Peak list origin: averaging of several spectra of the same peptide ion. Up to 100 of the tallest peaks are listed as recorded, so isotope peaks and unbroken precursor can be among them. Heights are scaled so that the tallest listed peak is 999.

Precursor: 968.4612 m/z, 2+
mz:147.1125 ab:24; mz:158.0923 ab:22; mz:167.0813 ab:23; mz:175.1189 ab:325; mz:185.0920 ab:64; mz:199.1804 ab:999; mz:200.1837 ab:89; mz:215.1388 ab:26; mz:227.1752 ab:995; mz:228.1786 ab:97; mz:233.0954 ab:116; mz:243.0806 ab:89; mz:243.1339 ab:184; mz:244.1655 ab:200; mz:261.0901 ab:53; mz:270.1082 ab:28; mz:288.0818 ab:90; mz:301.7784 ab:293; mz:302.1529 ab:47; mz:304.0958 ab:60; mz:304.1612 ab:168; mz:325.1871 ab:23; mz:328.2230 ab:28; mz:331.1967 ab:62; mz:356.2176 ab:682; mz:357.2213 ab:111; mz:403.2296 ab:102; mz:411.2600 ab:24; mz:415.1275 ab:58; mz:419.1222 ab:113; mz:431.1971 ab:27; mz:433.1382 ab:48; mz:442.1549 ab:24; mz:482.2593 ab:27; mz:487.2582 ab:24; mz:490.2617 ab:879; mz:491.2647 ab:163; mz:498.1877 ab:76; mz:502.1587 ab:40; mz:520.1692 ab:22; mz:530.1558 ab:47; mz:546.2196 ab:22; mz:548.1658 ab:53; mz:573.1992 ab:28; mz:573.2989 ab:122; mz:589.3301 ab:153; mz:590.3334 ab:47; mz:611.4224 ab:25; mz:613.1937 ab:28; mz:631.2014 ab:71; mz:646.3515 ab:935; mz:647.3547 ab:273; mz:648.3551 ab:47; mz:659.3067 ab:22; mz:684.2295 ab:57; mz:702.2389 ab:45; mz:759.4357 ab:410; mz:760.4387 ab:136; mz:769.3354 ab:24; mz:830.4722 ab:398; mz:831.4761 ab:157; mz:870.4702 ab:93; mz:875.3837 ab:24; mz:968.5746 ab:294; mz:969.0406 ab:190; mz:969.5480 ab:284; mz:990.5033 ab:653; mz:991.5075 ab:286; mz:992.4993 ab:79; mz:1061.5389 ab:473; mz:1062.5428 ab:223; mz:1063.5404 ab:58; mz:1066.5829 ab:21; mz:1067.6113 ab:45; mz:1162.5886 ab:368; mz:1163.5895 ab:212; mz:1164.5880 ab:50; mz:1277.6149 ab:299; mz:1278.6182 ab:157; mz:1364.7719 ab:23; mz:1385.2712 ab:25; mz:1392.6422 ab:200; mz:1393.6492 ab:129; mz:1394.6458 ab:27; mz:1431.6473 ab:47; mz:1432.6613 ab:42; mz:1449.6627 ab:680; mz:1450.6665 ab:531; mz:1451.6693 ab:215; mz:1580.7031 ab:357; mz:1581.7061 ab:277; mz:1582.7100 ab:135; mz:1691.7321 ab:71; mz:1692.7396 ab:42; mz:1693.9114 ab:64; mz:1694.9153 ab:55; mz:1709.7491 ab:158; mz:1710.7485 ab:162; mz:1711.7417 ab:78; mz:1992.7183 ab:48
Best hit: LLEMGDDTAC(cam)ALGVSVER
How sure: near certain, 99%
Molecular formula: C79H134N22O30S2; Monoisotopic mass: 1934.9078 Da; Source protein: Ferric enterobactin transport system permease protein FepG (fepG, P23877); Location: 216-233; Species: Escherichia coli; Order taken from the database: none
Peak labels:
- 175.1189: y1+
- 304.1612: y2+
- 403.2296: y3+
- 490.2617: y4+
- 589.3301: y5+
- 646.3515: y6+
- 759.4357: y7+
- 830.4722: y8+
- 990.5033: y9+
- 1061.5389: y10+
- 1162.5886: y11+
- 1277.6149: y12+
- 1392.6422: y13+
- 1449.6627: y14+
- 1580.7031: y15+
- 1709.7491: y16+
- 227.1752: b2+
- 356.2176: b3+
- 487.2582: b4+
- 659.3067: b6+
- 875.3837: b8+
- 158.0923: y1-NH3+
- 1431.6473: y14-H2O+
- 1691.7321: y16-H2O+
- 199.1804: a2+
- 328.2230: a3+
- 215.1388: internal LE-CO
- 233.0954: internal EM-CO
- 243.0806: internal EM-H2O
- 243.1339: internal LE
- 261.0901: internal EM
- 288.0818: internal GDD
- 304.0958: internal MGD
- 419.1222: internal MGDD
- 431.1971: internal LEMG
- 433.1382: internal EMGD
- 200.1837: a2+ isotope
- 228.1786: b2+ isotope
- 357.2213: b3+ isotope
- 491.2647: y4+ isotope
- 590.3334: y5+ isotope
- 647.3547: y6+ isotope
- 648.3551: y6+ 2nd isotope
- 760.4387: y7+ isotope
- 831.4761: y8+ isotope
- 991.5075: y9+ isotope
- 992.4993: y9+ 2nd isotope
- 1062.5428: y10+ isotope
- 1063.5404: y10+ 2nd isotope
- 1163.5895: y11+ isotope
- 1164.5880: y11+ 2nd isotope
- 1278.6182: y12+ isotope
- 1393.6492: y13+ isotope
- 1394.6458: y13+ 2nd isotope
- 1432.6613: y14-H2O+ isotope
- 1450.6665: y14+ isotope
- 1451.6693: y14+ 2nd isotope
- 1581.7061: y15+ isotope
- 1582.7100: y15+ 2nd isotope
- 1692.7396: y16-H2O+ isotope
- 1710.7485: y16+ isotope
- 1711.7417: y16+ 2nd isotope

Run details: The sample comes from Escherichia coli. Peptides were fragmented with HCD.